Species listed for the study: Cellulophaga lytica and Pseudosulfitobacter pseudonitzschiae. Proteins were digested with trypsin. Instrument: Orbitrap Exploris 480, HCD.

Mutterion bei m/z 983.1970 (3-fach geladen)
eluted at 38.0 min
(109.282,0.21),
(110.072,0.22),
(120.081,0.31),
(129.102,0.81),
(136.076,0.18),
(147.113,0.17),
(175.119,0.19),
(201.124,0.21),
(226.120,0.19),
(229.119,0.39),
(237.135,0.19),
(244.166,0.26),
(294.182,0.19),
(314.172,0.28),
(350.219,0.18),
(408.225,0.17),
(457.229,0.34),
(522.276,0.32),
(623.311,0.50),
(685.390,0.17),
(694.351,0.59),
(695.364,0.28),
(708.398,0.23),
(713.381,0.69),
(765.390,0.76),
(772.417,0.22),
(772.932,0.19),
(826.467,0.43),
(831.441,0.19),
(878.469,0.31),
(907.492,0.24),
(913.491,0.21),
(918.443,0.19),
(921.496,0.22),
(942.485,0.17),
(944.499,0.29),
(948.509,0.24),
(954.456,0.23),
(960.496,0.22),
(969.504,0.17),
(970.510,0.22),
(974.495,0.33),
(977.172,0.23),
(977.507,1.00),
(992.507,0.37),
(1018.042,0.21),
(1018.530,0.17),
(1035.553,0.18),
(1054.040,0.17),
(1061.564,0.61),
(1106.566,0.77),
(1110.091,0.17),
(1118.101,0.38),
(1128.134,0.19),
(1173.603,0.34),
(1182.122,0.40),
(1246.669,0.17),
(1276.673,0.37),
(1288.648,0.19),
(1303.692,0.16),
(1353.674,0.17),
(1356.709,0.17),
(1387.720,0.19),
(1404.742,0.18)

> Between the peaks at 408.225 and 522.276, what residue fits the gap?
The residue matching the gap of 114.051 is asparagine (N), residue mass 114.043.

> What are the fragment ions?
imm F 120.081 | y1-H2O 129.102 | y1 147.113 | a2 201.124 | b2 229.119 | y2 294.182 | y3 408.225 | b4 457.229 | y4 522.276 | y5 623.311 | a6 685.390 | y6 694.351 | b6-H2O 695.364 | b12²⁺ 708.398 | b6 713.381 | y7 765.390 | b13²⁺ 772.417 | b7 826.467 | y8 878.469 | b8 913.491 | b16²⁺ 921.496 | y17²⁺ 944.499 | y9-H2O 974.495 | precursor-H2O³⁺ 977.172 | precursor-NH3³⁺ 977.507 | y9 992.507 | y18²⁺ 1018.042 | b18²⁺ 1035.553 | y19²⁺ 1061.564 | y10 1106.566 | y20²⁺ 1118.101 | y21-NH3²⁺ 1173.603 | y21²⁺ 1182.122 | y12 1276.673 | y23²⁺ 1303.692 | y13-NH3 1387.720 | y13 1404.742

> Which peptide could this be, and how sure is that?
LDLDKQISFNKLQQGINNLAATNNFK (99%)

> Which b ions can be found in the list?
b2, b4, b6, b7, b8, b12, b13, b16 and b18.

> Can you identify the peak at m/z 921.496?
The ion b16²⁺ accounts for m/z 921.496: the first 16 residues (LDLDKQISFNKLQQGI), charge 2+.